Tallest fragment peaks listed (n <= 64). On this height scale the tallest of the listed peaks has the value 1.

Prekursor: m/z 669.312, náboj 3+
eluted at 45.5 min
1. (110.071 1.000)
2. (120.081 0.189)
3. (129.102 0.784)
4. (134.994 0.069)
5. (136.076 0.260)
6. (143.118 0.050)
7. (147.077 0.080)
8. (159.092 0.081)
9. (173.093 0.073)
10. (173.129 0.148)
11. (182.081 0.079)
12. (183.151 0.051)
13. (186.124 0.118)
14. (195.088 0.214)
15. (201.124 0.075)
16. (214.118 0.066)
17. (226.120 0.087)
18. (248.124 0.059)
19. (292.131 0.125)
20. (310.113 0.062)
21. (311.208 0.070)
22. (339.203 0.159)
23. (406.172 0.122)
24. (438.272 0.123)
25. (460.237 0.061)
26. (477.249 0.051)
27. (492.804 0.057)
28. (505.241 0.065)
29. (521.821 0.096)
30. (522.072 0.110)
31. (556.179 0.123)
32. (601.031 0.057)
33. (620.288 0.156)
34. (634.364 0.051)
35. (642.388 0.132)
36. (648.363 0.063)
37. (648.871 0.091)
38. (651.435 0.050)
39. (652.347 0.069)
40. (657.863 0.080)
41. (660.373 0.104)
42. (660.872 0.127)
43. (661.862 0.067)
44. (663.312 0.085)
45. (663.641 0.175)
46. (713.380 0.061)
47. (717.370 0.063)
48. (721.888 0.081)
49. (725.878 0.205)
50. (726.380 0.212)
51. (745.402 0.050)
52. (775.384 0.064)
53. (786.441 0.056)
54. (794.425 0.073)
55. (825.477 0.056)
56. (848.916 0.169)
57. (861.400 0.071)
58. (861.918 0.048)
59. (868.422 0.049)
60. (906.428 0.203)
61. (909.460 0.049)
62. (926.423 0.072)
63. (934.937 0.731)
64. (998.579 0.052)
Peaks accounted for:
| m/z | ion |
|---|---|
| 110.071 | immonium H |
| 120.081 | immonium F |
| 195.088 | b2 |
| 226.120 | y3++ |
| 310.113 | b3 |
| 556.179 | b5 |
| 663.312 | precursor-H2O+++ |
| 663.641 | precursor-NH3+++ |
| 717.370 | y11-NH3++ |
| 725.878 | y11++ |
| 726.380 | y11++ 13C |
| 794.425 | y6 |
| 848.916 | y13++ |
| 906.428 | y14++ |
| 909.460 | y7 |
| 926.423 | y15-NH3++ |
| 934.937 | y15++ |
Possible sequences:
1) HGDMDQKERDVIMREF, probability 90%
Modifications: none
Molecular formula: C83H132N26O28S2
Monoisotopic mass: 2004.9146 Da
Intensity explained: 44%
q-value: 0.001
Neutral mass: 2004.914 Da
Residues whose order the peaks leave open: M4-D5, Q6-R9, V11-M13, R14-F16

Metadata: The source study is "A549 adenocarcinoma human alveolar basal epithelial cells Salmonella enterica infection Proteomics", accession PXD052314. Species in the dataset: Escherichia coli and Homo sapiens. Sample details: strain: A549; material: cells. These peptides were analyzed without prior protease digestion. Recorded with HCD fragmentation (instrument: Orbitrap Exploris 480).